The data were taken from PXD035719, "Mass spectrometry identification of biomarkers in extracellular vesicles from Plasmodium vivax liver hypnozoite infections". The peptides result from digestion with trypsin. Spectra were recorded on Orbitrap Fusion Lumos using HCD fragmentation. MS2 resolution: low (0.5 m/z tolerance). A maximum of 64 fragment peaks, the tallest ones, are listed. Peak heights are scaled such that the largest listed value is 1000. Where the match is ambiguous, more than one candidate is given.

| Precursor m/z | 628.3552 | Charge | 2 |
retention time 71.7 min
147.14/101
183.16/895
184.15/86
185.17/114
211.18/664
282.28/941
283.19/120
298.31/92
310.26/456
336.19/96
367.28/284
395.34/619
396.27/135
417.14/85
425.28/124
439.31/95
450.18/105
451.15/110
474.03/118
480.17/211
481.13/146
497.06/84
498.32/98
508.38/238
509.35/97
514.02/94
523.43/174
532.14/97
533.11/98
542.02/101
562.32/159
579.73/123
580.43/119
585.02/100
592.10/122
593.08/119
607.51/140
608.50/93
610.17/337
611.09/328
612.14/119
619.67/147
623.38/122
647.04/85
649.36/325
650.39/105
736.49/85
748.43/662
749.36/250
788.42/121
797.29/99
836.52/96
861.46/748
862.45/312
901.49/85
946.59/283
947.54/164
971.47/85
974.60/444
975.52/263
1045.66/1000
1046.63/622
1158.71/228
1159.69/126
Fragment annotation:
147.14  y1 +K
310.26  y2 +Y
425.28  y3 +D
562.32  y4 +H
649.36  y5 +S
748.43  y6 +V
861.46  y7 +I
974.60  y8 +L
1045.66  y9 +A
523.43  y9^2
1158.71  y10 +L
211.18  b2 +PL
282.28  b3 +A
395.34  b4 +L
508.38  b5 +I
607.51  b6 +V
946.59  b9 +SHD
474.03  b9^2
183.16  a2
367.28  a4
619.67  prec-H2O^2
396.27  b4+i
509.35  b5+i
650.39  y5+i
749.36  y6+i
862.45  y7+i
947.54  b9+i
975.52  y8+i
1046.63  y9+i
1159.69  y10+i
Possible peptides:
1) PLALIVSHDYK 99%
Elemental formula: C59H94N14O16
Error: -1.1 ppm
Share of listed intensity explained: 73%
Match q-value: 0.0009
Precursor neutral mass: 1254.696 Da
Cleavage: one end was not made by the enzyme
Order not fixed by the main ion series: none